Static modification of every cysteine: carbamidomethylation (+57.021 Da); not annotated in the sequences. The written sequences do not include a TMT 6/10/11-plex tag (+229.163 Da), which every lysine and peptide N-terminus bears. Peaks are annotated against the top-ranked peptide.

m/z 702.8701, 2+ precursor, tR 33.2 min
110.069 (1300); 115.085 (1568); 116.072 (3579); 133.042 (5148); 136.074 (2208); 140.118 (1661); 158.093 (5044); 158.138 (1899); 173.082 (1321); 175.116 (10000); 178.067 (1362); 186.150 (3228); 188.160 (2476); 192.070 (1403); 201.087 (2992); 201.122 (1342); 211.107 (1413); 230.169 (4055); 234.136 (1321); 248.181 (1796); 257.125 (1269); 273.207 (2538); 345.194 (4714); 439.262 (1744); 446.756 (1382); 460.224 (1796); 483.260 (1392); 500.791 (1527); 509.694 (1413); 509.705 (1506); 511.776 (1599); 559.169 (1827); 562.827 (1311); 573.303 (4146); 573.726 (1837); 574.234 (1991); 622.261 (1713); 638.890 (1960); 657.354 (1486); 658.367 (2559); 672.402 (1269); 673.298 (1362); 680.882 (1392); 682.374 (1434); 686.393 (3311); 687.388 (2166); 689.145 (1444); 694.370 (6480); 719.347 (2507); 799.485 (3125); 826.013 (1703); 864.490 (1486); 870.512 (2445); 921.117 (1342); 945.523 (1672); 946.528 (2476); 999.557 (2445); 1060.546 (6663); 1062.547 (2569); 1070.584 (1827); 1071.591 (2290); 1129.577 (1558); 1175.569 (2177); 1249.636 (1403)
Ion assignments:
y1: 175.116
y9: 1060.546
precursor-NH3++: 694.370
Imm-C(cam): 133.042
y1-NH3: 158.093
b1: 345.194
b3: 573.303
tag ion: 230.169
b4: 686.393
b5: 799.485
y6: 719.347
b6: 870.512
b7: 999.557
b8 13C: 1071.591
b8: 1070.584
b2: 460.224
y8: 945.523
Sequences that fit:
#1 N(deam)DIILAEACR: 0.99
Chemical formula: C56[13C]4H102N15[15N]O20S
Calculated monoisotopic mass: 1403.7282 Da
Intensity explained: 45%
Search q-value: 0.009
Protein match: Golgi apparatus protein 1 (HaLaN_20773, A0A699ZWZ7)
Location: 459-468
Order not fixed by the main ion series: none

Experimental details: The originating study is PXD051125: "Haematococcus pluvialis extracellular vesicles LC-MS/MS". The study profiles the proteins of extracellular vesicles isolated from the culture medium of the microalga Haematococcus pluvialis at three growth stages (green vegetative motile, green nonmotile, red nonmotile cyst), grown under high light and sodium acetate stress. Two biological replicates per stage were TMT-labelled, pooled, and fractionated by HPLC before LC-MS/MS. Experimental condition: organism: Haematococcus pluvialis; material: extracellular vesicles from culture medium; treatment: high light (350 µmol/m2/s) and sodium acetate (45 mM) stress; extract: exosome protein extraction kit, tryptic peptides; method: TMT labelling, HPLC fractionation, LC-MS/MS. Digest: trypsin.